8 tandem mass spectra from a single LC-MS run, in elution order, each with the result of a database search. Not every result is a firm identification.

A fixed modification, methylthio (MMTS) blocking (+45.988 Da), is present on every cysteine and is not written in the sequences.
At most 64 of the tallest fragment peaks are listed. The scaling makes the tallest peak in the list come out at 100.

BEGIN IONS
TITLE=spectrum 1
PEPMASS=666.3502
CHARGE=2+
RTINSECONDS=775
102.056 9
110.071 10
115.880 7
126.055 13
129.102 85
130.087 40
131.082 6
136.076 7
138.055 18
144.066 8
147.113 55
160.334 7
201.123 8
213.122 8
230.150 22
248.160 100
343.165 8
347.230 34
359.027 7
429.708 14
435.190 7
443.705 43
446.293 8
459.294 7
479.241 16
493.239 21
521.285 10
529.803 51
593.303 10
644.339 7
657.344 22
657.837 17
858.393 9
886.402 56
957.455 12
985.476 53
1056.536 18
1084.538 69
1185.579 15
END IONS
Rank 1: TGDNRVNEVVTK (confidence 0.90)
Mass error: +1.3 ppm; Bonds covered: 5 of 11; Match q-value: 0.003; Organism: Diaphorina citri; Order not shown by the fragments: T1-D3, N4-E8
Peak annotations:
147.113 y1
248.160 y2
347.230 y3
446.293 y4
529.803 y9 2+
886.402 b8
443.705 b8 2+
985.476 b9
493.239 b9 2+
1084.538 b10
1185.579 b11
593.303 b11 2+
129.102 y1-H2O
130.087 y1-NH3
230.150 y2-H2O
521.285 y9-NH3 2+
435.190 b8-NH3 2+
131.082 a2
657.344 parent-H2O 2+
657.837 parent-NH3 2+
201.123 internal VT
102.056 Imm-E

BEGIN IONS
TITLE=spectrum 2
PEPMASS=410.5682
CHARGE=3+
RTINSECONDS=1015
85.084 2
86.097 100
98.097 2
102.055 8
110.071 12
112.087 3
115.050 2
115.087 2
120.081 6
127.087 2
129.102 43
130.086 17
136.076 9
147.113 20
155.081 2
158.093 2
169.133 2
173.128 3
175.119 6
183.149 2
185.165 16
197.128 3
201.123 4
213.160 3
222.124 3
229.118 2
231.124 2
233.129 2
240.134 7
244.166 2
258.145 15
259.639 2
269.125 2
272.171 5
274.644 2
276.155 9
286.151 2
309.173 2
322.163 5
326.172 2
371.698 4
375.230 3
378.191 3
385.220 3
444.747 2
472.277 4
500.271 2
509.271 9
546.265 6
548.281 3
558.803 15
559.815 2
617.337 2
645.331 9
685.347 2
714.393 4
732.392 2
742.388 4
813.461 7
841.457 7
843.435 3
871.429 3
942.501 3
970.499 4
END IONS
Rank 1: no confident match

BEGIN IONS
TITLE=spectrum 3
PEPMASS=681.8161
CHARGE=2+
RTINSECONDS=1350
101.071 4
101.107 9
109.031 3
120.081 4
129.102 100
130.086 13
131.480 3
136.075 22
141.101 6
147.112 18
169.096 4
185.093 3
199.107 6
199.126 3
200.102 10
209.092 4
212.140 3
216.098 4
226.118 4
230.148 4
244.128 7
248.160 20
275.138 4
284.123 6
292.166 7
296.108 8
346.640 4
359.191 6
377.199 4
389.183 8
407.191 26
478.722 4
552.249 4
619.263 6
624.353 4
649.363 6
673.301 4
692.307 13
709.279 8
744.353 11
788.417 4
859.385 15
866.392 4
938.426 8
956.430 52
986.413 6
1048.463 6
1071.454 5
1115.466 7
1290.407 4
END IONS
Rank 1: KYDPN[Deamidated]GFYETK (confidence 0.99)
Mass error: +2.7 ppm; Bonds covered: 7 of 10; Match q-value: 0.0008; Order not shown by the fragments: K1-Y2, G6-Y8
Peak annotations:
147.112 y1
248.160 y2
377.199 y3
744.353 y6
859.385 y7
956.430 y8
478.722 y8 2+
1071.454 y9
292.166 b2
407.191 b3
619.263 b5
986.413 b8
1115.466 b9
129.102 y1-H2O
130.086 y1-NH3
230.148 y2-H2O
359.191 y3-H2O
938.426 y8-H2O
275.138 b2-NH3
389.183 b3-H2O
101.107 a1
673.301 parent-NH3 2+
709.279 internal PN[Deamidated]GFYE
120.081 Imm-F
136.075 Imm-Y

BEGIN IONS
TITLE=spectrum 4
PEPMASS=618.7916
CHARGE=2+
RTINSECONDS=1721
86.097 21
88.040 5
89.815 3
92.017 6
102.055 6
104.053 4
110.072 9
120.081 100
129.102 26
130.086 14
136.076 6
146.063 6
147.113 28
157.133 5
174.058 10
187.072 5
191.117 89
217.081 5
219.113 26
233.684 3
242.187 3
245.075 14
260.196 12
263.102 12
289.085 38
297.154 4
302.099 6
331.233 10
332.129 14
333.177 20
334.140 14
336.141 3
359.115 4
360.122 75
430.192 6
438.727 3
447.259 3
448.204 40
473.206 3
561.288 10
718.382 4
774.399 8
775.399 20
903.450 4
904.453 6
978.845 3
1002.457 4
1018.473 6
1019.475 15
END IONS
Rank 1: AFDEGGVIN[Deamidated]GEK (confidence 0.99)
Mass error: +1.3 ppm; Bonds covered: 7 of 11; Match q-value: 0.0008; Organism: Diaphorina citri; Order not shown by the fragments: A1-F2, G5-V7, G10-E11
Peak annotations:
147.113 y1
333.177 y3
448.204 y4
561.288 y5
774.399 y8
903.450 y9
1018.473 y10
219.113 b2
334.140 b3
129.102 y1-H2O
130.086 y1-NH3
430.192 y4-H2O
191.117 a2
187.072 internal EG
217.081 internal DE-CO
245.075 internal DE
263.102 internal FD
302.099 internal DEG
86.097 Imm-L/I
88.040 Imm-D
102.055 Imm-E
120.081 Imm-F

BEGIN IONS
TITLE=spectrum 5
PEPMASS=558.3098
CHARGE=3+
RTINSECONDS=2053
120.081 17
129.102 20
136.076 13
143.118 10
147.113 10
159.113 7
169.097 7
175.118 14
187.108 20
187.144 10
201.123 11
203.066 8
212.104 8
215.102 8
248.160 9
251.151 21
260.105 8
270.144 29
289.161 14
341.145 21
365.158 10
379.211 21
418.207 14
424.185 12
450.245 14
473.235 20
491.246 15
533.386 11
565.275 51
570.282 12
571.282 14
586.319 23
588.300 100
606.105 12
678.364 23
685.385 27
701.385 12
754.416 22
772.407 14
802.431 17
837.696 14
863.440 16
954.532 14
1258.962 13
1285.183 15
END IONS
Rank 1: GTKGD[Methyl]IVSVTLPGGETK (confidence 0.70) / GTK[Methyl]GDIVSVTLPGGETK (confidence 0.15)
Localization is not certain.
Organism: Diaphorina citri
Peak annotations under the best match:
147.113 y1
248.160 y2
491.246 y5
588.300 y6
701.385 y7
802.431 y8
473.235 b5
586.319 b6
685.385 b7
129.102 y1-H2O
570.282 y6-H2O
270.144 b3-NH3
754.416 b8-H2O
954.532 b10-H2O
159.113 internal VS-CO
169.097 internal VS-H2O
187.108 internal VS
201.123 internal VT
212.104 internal PGG
341.145 internal PGGE

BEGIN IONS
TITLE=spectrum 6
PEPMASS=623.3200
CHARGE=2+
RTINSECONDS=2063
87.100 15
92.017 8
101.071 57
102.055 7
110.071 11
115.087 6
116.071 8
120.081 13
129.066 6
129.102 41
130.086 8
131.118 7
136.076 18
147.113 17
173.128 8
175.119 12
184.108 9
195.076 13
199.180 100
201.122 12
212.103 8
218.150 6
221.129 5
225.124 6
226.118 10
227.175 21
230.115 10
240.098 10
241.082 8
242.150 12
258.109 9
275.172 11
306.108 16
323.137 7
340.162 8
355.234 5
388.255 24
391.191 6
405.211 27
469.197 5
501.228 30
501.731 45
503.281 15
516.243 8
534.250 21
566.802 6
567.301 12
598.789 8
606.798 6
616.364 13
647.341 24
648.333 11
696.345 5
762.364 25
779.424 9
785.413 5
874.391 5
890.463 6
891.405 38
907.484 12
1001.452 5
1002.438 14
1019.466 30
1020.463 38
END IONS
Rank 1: LLQEDLESE[Methyl]R (confidence 0.70) / LLQEDLE[Methyl]SER (confidence 0.20)
Localization is not certain.
Organism: Diaphorina citri
Peak annotations under the best match:
175.119 y1
405.211 y3
534.250 y4
647.341 y5
762.364 y6
891.405 y7
1019.466 y8
227.175 b2
355.234 b3
516.243 y4-H2O
1001.452 y8-H2O
1002.438 y8-NH3
501.228 y8-H2O 2+
199.180 a2
230.115 internal QE-CO
240.098 internal QE-H2O
242.150 internal LQ
258.109 internal QE
101.071 Imm-Q
102.055 Imm-E

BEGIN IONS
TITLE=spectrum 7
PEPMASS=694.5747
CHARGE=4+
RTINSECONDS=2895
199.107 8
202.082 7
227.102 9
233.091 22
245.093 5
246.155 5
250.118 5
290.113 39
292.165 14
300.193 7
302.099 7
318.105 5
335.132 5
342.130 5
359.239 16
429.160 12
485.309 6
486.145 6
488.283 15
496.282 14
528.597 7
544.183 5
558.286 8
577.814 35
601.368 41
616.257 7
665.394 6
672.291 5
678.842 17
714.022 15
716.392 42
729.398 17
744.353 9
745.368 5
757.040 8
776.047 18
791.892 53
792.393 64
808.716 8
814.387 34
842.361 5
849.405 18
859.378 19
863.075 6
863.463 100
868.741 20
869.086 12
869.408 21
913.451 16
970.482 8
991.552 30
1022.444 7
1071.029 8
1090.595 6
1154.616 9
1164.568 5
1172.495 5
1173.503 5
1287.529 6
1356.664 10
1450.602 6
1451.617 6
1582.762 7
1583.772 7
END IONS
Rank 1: GNYN[Deamidated]GESNIKDPESDYKFDLELAR (confidence 0.50) / GNYNGESN[Deamidated]IKDPESDYKFDLELAR (confidence 0.35)
Localization is not certain.
Organism: Diaphorina citri
Peak annotations under the best match:
246.155 y2
359.239 y3
488.283 y4
601.368 y5
716.392 y6
863.463 y7
991.552 y8
496.282 y8 2+
1154.616 y9
577.814 y9 2+
1356.664 y11
678.842 y11 2+
1582.762 y13
791.892 y13 2+
849.405 y14 2+
913.451 y15 2+
714.022 y18 3+
757.040 y19 3+
776.047 y20 3+
814.387 y21 3+
868.741 y22 3+
335.132 b3
318.105 b3-NH3
199.107 internal PE-CO
202.082 internal SN
227.102 internal PE
292.165 internal YK
302.099 internal N[Deamidated]GE
342.130 internal DPE
429.160 internal DPES
792.393 y13 2+ M+1
1583.772 y13 M+1

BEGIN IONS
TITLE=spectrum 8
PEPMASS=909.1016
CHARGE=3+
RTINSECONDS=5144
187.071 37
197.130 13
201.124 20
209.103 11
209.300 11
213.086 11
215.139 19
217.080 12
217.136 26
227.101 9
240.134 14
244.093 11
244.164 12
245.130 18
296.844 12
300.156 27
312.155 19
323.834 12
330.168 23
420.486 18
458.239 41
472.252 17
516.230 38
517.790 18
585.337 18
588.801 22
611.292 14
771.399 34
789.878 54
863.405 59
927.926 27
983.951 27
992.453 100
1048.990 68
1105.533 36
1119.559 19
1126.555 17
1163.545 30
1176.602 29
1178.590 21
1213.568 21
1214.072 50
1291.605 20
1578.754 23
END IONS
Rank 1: DALTDLLEEFGTEDGGYKGELPE[Methyl]GR (confidence 0.75) / DALTDLLEEFGTEDGGYKGE[Methyl]LPEGR (confidence 0.05)
Localization is not certain.
Peak annotations under the best match:
472.252 y4
585.337 y5
771.399 y7
1176.602 y11
588.801 y11 2+
1578.754 y15
789.878 y15 2+
863.405 y16 2+
927.926 y17 2+
992.453 y18 2+
1048.990 y19 2+
1105.533 y20 2+
1213.568 y22 2+
187.071 b2
300.156 b3
516.230 b5
983.951 y18-NH3 2+
197.130 internal LT-H2O
215.139 internal LT
217.080 internal TD
312.155 internal LTD-H2O
330.168 internal LTD
1214.072 y22 2+ M+1

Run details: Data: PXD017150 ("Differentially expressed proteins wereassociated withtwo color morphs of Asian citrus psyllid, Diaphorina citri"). Organism of origin: Diaphorina citri. The protease used was trypsin. Instrument used: Q Exactive.